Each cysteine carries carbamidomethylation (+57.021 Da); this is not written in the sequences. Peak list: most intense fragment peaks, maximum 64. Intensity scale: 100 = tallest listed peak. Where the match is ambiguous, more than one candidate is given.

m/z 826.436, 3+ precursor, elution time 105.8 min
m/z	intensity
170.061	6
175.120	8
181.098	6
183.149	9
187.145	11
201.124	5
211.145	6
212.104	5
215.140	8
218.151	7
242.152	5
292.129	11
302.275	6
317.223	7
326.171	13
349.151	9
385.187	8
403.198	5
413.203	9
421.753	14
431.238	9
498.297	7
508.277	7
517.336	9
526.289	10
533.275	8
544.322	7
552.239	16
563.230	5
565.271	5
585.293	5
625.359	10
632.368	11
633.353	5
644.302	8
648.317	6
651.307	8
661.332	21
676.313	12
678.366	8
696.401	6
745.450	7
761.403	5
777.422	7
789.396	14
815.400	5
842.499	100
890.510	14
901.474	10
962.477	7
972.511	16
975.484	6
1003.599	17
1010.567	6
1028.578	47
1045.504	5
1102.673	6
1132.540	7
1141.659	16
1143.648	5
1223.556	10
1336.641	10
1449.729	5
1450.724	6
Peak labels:
| m/z | ion |
|---|---|
| 218.151 | y2 +AK |
| 317.223 | y3 +V |
| 517.336 | y5 +SI |
| 632.368 | y6 +D |
| 745.450 | y7 +L |
| 842.499 | y8 +P |
| 421.753 | y8^2+ |
| 1028.578 | y9 +W |
| 1141.659 | y10 +L |
| 292.129 | b2 +YQ |
| 349.151 | b3 +G |
| 533.275 | b5 +LA |
| 661.332 | b6 +Q |
| 815.400 | b8 +PG |
| 962.477 | b9 +F |
| 1223.556 | b11 +TC |
| 1336.641 | b12 +I |
| 1449.729 | b13 +L |
| 201.124 | y2-NH3 |
| 1010.567 | y9-H2O |
| 644.302 | b6-NH3 |
| 1045.504 | b10-H2O |
| 183.149 | int PL-CO |
| 211.145 | int PL |
| 242.152 | int GLA |
| 326.171 | int PLD |
| 403.198 | int PGFT |
| 413.203 | int PLDS |
| 526.289 | int PLDSI |
| 563.230 | int PGFTC |
| 625.359 | int PLDSIV |
| 676.313 | int PGFTCI |
| 1450.724 | b13 isotope |
Interpretation: YQGLAQPGFTCILWPLDSIVAK (very high, 99%)
Mods: only the fixed ones
Chemical formula: C116H177N27O31S
Calculated mass: 2476.2825 Da
Protein match: Flagellar associated protein (Esi_0126_0019, D8LDT0)
Precursor neutral mass: 2476.286 Da
Residues the ladder does not order: Y1-Q2, L4-A5, P7-G8, T10-C11, S18-I19, A21-K22

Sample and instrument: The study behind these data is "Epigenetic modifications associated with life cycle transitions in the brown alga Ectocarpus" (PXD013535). Sample source (organism): Ectocarpus siliculosus. The sample: strain: Ec32; material: histones from isolated nuclei; extract: acid-extracted histones, SDS-PAGE gel band, protease digest. Proteolytic enzyme: trypsin. MS2 spectra: HCD, acquired on Q Exactive HF-X.